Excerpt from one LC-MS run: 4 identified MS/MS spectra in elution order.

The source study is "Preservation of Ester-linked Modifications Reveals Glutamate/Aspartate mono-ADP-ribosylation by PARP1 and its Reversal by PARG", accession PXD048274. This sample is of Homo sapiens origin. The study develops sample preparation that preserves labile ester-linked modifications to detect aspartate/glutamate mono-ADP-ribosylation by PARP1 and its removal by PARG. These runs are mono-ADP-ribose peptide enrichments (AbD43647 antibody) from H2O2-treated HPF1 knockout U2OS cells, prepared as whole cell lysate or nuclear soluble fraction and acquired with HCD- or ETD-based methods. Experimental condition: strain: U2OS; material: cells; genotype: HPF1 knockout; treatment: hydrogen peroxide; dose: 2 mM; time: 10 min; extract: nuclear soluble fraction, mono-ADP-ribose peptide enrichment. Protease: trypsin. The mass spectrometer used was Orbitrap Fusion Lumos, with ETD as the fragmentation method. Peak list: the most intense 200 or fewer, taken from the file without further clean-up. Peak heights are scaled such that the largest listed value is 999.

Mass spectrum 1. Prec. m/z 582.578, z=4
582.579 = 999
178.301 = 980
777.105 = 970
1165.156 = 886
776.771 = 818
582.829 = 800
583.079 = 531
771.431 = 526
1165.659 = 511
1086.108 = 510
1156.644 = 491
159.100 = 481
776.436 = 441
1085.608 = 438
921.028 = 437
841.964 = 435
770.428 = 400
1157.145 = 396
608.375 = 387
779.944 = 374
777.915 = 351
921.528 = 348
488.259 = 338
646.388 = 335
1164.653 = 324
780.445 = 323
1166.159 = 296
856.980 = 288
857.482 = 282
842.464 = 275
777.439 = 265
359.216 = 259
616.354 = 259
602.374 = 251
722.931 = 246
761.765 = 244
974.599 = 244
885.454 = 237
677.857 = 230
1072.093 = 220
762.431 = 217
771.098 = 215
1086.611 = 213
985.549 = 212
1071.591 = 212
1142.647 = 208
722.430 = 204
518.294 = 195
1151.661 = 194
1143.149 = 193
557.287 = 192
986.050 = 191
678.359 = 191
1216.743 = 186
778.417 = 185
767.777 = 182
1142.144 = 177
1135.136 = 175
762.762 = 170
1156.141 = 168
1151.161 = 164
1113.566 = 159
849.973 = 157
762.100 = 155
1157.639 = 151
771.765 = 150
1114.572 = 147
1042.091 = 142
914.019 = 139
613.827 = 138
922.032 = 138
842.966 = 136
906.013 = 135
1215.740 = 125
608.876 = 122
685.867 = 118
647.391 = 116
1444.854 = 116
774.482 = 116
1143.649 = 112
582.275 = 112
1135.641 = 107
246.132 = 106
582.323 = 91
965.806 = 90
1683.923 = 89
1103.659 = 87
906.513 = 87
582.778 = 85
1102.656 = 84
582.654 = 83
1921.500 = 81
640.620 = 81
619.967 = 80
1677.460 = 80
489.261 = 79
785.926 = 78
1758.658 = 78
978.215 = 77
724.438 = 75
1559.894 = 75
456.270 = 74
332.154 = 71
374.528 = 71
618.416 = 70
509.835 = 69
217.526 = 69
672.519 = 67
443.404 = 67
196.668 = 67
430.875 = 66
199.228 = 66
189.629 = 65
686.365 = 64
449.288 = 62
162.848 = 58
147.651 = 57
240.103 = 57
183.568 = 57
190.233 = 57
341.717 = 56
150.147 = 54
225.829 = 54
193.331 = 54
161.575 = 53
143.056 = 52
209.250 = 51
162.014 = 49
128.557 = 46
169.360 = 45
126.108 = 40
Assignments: 582.579 parent++++ | 777.105 parent+++ 2nd isotope | 776.771 parent+++ isotope | 582.829 parent++++ isotope | 583.079 parent++++ 2nd isotope | 771.431 z7+H | 1086.108 c20++ isotope | 159.100 z1 | 776.436 parent+++ | 1085.608 c20++ | 921.028 c17++ | 841.964 z15++ | 608.375 c11++ | 779.944 c14++ | 921.528 c17++ isotope | 488.259 z4 | 646.388 c6 | 780.445 c14++ isotope | 856.980 c16++ | 857.482 c16++ isotope | 842.464 z15++ isotope | 777.439 parent+++ 3rd isotope | 359.216 z3 | 616.354 z5 | 722.931 c13++ isotope | 974.599 c9 | 885.454 z8 | 677.857 z12++ | 1086.611 c20++ 2nd isotope | 985.549 c18++ | 722.430 c13++ | 518.294 c5 | 557.287 z10++ | 986.050 c18++ isotope | 678.359 z12++ isotope | 1216.743 c11 isotope | 1113.566 z10 | 1114.572 z10+H | 1042.091 c19++ | 613.827 z11++ | 922.032 c17++ 2nd isotope | 842.966 z15++ 2nd isotope | 906.013 z16++ | 1215.740 c11 | 608.876 c11++ isotope | 647.391 c6 isotope | 246.132 z2 | 1683.923 z15+H | 1103.659 c10 isotope | 906.513 z16++ isotope | 1102.656 c10 | 489.261 z4 isotope
Peptide call: VAQTTKKVTQLDLDGPKELSR - 99%
Species: Homo sapiens
Residues whose order the peaks leave open: V1-T5, K7-T9, D12-L13, G15-P16

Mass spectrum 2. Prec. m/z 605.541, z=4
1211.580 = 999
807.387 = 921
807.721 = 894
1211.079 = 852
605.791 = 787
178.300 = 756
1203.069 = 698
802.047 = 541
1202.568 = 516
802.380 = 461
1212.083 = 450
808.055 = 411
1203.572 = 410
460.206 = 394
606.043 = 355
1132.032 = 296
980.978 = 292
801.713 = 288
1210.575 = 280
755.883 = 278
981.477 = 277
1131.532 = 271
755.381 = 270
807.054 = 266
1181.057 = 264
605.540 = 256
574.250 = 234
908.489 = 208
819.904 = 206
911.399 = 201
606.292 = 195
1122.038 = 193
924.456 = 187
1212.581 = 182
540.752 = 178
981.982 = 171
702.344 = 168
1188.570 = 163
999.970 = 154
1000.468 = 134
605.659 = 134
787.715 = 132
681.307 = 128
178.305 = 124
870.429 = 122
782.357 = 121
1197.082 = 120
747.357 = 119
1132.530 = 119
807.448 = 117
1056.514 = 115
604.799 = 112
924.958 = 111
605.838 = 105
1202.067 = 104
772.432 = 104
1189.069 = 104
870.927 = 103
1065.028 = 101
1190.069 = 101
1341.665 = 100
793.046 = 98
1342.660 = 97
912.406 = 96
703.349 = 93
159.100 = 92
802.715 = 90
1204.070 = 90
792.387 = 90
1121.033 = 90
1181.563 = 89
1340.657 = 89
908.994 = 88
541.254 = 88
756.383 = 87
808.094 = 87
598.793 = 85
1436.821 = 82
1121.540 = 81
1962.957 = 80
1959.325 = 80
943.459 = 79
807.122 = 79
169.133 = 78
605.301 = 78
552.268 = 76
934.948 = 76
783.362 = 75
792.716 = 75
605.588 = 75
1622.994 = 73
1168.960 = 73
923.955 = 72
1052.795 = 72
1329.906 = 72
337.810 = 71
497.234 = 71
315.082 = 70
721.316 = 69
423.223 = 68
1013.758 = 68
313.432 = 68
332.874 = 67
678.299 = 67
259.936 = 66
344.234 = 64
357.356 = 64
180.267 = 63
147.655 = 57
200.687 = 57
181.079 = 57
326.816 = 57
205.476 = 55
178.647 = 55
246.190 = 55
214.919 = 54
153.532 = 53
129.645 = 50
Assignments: 460.206 z3 | 1132.032 c18++ isotope | 980.978 c16++ | 755.883 z12++ isotope | 981.477 c16++ isotope | 1131.532 c18++ | 755.381 z12++ | 807.054 parent+++ | 605.540 parent++++ | 574.250 z4 | 819.904 z13++ | 911.399 c7 | 540.752 z8++ | 981.982 c16++ 2nd isotope | 702.344 z5 | 681.307 c5 | 870.429 z14++ | 782.357 c6 | 747.357 z18+++ | 1132.530 c18++ 2nd isotope | 870.927 z14++ isotope | 1341.665 c11 isotope | 1342.660 c11 2nd isotope | 912.406 c7 isotope | 703.349 z5+H | 159.100 z1 | 1340.657 c11 | 541.254 z8++ isotope | 756.383 z12++ 2nd isotope | 552.268 c4 | 934.948 z15++ | 783.362 c6 isotope | 923.955 c15++ | 497.234 z7++ | 423.223 c3
Peptide call: YEIEETETVTKSYQKNDWR - 99%
Species: Homo sapiens
Residues whose order the peaks leave open: E2-I3, T8-K11, Y13-Q14, D17-W18

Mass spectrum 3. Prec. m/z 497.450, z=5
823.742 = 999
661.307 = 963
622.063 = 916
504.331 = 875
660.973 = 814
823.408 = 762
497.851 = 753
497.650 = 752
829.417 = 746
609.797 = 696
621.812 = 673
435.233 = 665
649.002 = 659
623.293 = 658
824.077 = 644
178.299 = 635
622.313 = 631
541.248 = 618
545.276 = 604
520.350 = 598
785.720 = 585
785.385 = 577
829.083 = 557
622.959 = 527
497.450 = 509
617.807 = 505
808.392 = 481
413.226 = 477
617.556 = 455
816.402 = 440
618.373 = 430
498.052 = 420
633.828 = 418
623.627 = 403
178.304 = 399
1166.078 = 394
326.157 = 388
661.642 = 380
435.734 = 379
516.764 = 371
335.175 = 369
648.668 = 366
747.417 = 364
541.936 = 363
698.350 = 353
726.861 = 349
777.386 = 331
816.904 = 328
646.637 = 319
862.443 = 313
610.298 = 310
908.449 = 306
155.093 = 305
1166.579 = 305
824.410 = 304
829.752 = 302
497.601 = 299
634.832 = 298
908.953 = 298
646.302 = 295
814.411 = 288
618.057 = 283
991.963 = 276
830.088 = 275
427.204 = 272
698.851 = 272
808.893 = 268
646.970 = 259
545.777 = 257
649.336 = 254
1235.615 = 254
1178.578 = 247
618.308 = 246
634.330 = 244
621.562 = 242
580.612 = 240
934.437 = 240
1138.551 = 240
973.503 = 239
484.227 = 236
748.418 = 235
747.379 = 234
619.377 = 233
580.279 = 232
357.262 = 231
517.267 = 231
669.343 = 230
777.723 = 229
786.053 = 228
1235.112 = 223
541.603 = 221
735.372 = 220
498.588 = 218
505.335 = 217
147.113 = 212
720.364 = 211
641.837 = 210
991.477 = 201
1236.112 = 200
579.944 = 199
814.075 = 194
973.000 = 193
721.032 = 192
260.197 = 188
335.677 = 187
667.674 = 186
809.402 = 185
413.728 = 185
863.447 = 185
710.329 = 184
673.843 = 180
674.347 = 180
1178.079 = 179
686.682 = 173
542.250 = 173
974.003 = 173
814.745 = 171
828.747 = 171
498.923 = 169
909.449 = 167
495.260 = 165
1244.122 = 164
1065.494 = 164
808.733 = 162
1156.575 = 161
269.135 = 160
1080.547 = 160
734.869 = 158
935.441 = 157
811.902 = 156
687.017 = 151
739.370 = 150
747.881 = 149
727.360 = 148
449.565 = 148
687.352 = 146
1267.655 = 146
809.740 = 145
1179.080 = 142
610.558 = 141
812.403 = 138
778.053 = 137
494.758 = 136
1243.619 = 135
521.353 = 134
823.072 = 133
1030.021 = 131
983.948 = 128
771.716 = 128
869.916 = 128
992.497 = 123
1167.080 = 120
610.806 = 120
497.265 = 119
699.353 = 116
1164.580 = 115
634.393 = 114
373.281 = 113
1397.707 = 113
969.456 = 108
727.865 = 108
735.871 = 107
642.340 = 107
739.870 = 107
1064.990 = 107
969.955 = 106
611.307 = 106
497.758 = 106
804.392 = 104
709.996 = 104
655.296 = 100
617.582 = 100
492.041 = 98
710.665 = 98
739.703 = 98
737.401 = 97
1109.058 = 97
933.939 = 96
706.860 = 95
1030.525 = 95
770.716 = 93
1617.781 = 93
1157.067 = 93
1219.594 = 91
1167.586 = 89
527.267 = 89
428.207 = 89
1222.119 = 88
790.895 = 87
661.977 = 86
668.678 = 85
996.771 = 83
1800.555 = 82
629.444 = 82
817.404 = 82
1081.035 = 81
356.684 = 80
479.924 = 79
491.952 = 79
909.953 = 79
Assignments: 661.307 c18+++ isotope | 622.063 parent++++ 2nd isotope | 504.331 z4 | 660.973 c18+++ | 497.851 parent^5 2nd isotope | 497.650 parent^5 isotope | 621.812 parent++++ isotope | 435.233 c9++ | 649.002 z16+++ isotope | 623.293 c17+++ isotope | 622.313 parent++++ 3rd isotope | 541.248 c6 | 545.276 c11++ | 520.350 y4 | 785.720 c21+++ isotope | 785.385 c21+++ | 622.959 c17+++ | 497.450 parent^5 | 808.392 z13++ | 498.052 parent^5 3rd isotope | 633.828 z10++ | 623.627 c17+++ 2nd isotope | 326.157 c3 | 661.642 c18+++ 2nd isotope | 435.734 c9++ isotope | 516.764 c10++ | 335.175 c7++ | 648.668 z16+++ | 747.417 z6 | 541.936 c15+++ isotope | 698.350 z11++ | 726.861 z12++ | 777.386 z21+++ | 862.443 z7 | 908.449 z15++ | 155.093 c1 | 634.832 z10++ 2nd isotope | 908.953 z15++ isotope | 427.204 c4 | 698.851 z11++ isotope | 808.893 z13++ isotope | 545.777 c11++ isotope | 649.336 z16+++ 2nd isotope | 634.330 z10++ isotope | 621.562 parent++++ | 580.612 c16+++ 2nd isotope | 1138.551 z9 | 484.227 c5 | 748.418 z6 isotope | 747.379 c14++ | 619.377 z5+H | 580.279 c16+++ isotope | 357.262 z3 | 517.267 c10++ isotope | 669.343 c7 | 777.723 z21+++ isotope | 786.053 c21+++ 2nd isotope | 541.603 c15+++ | 505.335 z4+H | 147.113 y1 | 720.364 z19+++ | 991.477 z8 | 579.944 c16+++ | 260.197 y2 | 335.677 c7++ isotope | 667.674 z17+++ | 809.402 z13++ 2nd isotope | 863.447 z7+H | 710.329 c19+++ isotope | 673.843 c13++ | 674.347 c13++ isotope | 686.682 z18+++ | 542.250 c6 isotope | 909.449 z15++ 2nd isotope | 269.135 c2 | 687.017 z18+++ isotope | 739.370 z20+++ | 747.881 c14++ isotope | 727.360 z12++ isotope | 449.565 c13+++ | 687.352 z18+++ 2nd isotope | 1267.655 z10+H | 778.053 z21+++ 2nd isotope | 521.353 y4 isotope | 992.497 z8+H | 699.353 z11++ 2nd isotope | 634.393 y5 | 373.281 y3 | 727.865 z12++ 2nd isotope | 709.996 c19+++ | 710.665 c19+++ 2nd isotope | 739.703 z20+++ isotope | 933.939 c17++ | 428.207 c4 isotope | 661.977 c18+++ 3rd isotope | 909.953 z15++ 3rd isotope
Peptide call: HNGTGGKSIYGEKFEDENFILK - 99%
Species: Homo sapiens
Residues whose order the peaks leave open: S8-I9

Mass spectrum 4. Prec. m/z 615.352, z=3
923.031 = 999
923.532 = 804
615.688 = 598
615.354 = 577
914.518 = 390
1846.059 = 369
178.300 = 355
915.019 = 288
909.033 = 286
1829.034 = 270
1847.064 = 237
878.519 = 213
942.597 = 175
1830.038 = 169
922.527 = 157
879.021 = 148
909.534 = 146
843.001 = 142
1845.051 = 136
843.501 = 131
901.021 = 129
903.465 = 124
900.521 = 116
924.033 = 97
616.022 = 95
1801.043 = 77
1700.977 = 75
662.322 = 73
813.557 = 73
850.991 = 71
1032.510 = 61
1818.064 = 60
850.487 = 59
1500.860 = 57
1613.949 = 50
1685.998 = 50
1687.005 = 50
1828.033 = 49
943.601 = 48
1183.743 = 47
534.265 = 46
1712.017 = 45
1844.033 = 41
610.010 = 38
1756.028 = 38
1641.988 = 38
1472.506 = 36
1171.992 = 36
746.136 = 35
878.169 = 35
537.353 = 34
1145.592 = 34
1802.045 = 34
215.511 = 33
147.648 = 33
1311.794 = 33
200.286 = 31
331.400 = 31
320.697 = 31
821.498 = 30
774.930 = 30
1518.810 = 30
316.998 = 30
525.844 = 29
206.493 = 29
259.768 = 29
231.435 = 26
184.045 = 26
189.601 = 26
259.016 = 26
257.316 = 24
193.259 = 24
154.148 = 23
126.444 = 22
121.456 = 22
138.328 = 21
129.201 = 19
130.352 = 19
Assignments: 615.688 parent+++ isotope | 615.354 parent+++ | 878.519 c16++ | 942.597 c8 | 922.527 parent++ | 879.021 c16++ isotope | 843.001 c15++ | 843.501 c15++ isotope | 616.022 parent+++ 2nd isotope | 1700.977 z16+H | 662.322 z7 | 813.557 c7 | 850.991 z16++ isotope | 1032.510 z10 | 850.487 z16++ | 1500.860 z14+H | 1613.949 z15+H | 943.601 c8 isotope | 1183.743 c10 | 534.265 z6 | 1756.028 c16 | 1311.794 c11
Peptide call: QSILILKEQIQKSTGAS - 90%
Species: Homo sapiens
Residues whose order the peaks leave open: S2-K7, Q9-I10, K12-G15